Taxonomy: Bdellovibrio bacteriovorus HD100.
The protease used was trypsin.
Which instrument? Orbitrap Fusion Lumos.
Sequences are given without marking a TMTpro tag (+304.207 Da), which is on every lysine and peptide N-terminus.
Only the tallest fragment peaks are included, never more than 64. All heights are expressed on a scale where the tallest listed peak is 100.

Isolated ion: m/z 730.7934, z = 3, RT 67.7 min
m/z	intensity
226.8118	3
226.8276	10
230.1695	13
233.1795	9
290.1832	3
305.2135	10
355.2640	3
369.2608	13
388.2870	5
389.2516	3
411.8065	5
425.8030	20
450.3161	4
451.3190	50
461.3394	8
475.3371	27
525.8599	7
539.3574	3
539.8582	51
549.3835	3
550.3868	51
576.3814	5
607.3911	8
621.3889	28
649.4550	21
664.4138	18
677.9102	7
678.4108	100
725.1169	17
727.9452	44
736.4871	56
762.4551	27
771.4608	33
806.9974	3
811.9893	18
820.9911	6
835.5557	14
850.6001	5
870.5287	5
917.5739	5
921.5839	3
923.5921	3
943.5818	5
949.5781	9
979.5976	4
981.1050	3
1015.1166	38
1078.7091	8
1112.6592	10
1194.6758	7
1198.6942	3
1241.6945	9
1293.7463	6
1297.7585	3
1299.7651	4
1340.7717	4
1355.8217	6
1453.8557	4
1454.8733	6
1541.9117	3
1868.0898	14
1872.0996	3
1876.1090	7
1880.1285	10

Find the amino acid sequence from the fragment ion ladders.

Given a precursor m/z of 730.7934 and a charge of 3+, the neutral mass equals 2189.358 Da.

y fragments, read from the C-terminus, starting with one water and one proton (19.018):
y1 451.3190: +432.3012 = K(+304.21)
y2 550.3868: +99.0678 = V
y3 649.4550: +99.0682 = V
y4 736.4871: +87.0321 = S
y5 835.5557: +99.0686 = V
y7 1112.6592: +277.1035 = maybe N + Y; order not shown
y8 1241.6945: +129.0353 = E
y9 1340.7717: +99.0772 = V
y10 1453.8557: +113.0840 = L/I
Going from the last y ion to the whole peptide (MH+): 736.51 = K(+304.21) with the terminal +304.21

b ions in order from the N-terminus, measured from a proton (1.007):
b2 850.6001: +849.5928 = maybe K(+304.21) + L/I, after taking off the terminal +304.21; order not shown
b4 1078.7091: +228.1090 = maybe D + L/I, or E + V, or M + P; order not shown
b6 1355.8217: +277.1126 = maybe N + Y; order not shown
b7 1454.8733: +99.0516 = V
b8 1541.9117: +87.0384 = S
Taking water and the last b ion from MH+ leaves 630.44 = residues left unassigned

Partial sequence: KLVE(277.1126 Da)VSVVK. Any L could be I.

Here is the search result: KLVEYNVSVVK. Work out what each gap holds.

YN weighs 277.106, for the gap of 277.1126.
Whole peptide: calculated 2189.361 Da, measured 2189.358.

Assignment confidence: 99%
Assigned peaks: 451.3190 (y1), 550.3868 (y2), 649.4550 (y3), 736.4871 (y4), 835.5557 (y5), 1112.6592 (y7), 1241.6945 (y8), 1340.7717 (y9), 1453.8557 (y10), 369.2608 (b1++), 850.6001 (b2), 425.8030 (b2++), 475.3371 (b3++), 1078.7091 (b4), 539.8582 (b4++), 621.3889 (b5++), 1355.8217 (b6), 678.4108 (b6++), 1454.8733 (b7), 727.9452 (b7++), 1541.9117 (b8), 771.4608 (b8++), 820.9911 (b9++), 870.5287 (b10++), 762.4551 (b8-H2O++), 811.9893 (b9-H2O++), 725.1169 (prec-NH3+++), 305.2135 (intact tag)